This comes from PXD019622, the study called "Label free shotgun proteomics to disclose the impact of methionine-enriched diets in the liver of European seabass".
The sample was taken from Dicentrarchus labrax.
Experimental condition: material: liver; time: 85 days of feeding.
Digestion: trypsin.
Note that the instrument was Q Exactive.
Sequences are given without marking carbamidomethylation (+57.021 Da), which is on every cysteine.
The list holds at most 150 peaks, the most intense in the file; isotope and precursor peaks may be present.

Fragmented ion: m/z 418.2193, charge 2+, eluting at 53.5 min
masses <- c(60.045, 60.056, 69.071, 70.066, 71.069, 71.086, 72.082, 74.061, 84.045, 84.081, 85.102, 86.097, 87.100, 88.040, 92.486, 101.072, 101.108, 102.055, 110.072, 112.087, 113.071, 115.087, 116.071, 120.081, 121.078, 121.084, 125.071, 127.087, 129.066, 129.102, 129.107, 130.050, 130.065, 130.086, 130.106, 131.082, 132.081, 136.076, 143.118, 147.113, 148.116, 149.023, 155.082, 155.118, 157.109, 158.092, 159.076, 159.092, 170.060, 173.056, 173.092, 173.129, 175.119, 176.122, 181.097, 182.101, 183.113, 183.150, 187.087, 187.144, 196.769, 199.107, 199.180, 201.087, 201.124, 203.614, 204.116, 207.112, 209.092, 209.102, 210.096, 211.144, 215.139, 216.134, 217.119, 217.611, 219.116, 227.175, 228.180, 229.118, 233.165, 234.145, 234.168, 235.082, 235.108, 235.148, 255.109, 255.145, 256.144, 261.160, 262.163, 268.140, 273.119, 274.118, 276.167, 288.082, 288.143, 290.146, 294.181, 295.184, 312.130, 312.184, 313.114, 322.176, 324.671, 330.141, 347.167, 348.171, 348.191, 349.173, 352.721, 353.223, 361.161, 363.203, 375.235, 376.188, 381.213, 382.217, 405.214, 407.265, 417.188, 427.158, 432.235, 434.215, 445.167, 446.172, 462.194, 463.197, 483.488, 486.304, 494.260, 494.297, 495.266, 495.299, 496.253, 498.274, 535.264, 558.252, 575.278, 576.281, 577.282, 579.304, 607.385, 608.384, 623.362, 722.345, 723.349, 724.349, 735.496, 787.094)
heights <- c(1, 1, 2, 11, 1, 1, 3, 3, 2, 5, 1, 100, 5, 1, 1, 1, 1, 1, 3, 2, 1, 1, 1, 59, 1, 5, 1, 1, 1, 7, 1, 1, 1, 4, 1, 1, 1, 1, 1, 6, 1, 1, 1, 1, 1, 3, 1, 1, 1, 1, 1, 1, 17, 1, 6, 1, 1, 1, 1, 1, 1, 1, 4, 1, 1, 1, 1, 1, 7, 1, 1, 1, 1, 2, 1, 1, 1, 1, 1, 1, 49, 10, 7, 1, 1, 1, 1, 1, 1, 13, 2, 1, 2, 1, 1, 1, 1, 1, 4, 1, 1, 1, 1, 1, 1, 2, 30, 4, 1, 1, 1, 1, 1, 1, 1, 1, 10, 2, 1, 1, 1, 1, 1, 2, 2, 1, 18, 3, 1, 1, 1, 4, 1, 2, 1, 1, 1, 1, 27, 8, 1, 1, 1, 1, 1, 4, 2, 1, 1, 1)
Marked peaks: 175.119 = y1, 290.146 = y2, 347.167 = y3, 462.194 = y4, 575.278 = y5, 288.143 = y5(2+), 722.345 = y6, 261.160 = b2, 157.109 = y1-H2O, 158.092 = y1-NH3, 273.119 = y2-NH3, 330.141 = y3-NH3, 445.167 = y4-NH3, 558.252 = y5-NH3, 233.165 = a2, 173.056 = internal DG, 201.124 = internal ID-CO, 229.118 = internal ID, 288.082 = internal DGD, 376.188 = internal FID, 86.097 = imm L/I, 88.040 = imm D, 112.087 = imm R-NH3, 120.081 = imm F, 87.100 = imm L/I isotope, 121.084 = imm F isotope, 176.122 = y1 isotope, 234.168 = a2 isotope, 262.163 = b2 isotope, 348.171 = y3 isotope, 349.173 = y3 2nd isotope, 446.172 = y4-NH3 isotope, 463.197 = y4 isotope, 576.281 = y5 isotope, 577.282 = y5 2nd isotope, 723.349 = y6 isotope, 724.349 = y6 2nd isotope
Matches:
1) LFIDGDR	99%
Mods: none; Precursor mass error: +0.6 ppm; Intensity explained: 71%; Cleavages seen: 6 of 6; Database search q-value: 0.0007; Protein match: Protein disulfide-isomerase (pdia2, A0A8C4IP19); Position in protein: 152-158; Precursor neutral mass: 834.424 Da; Stretches of unproven order: none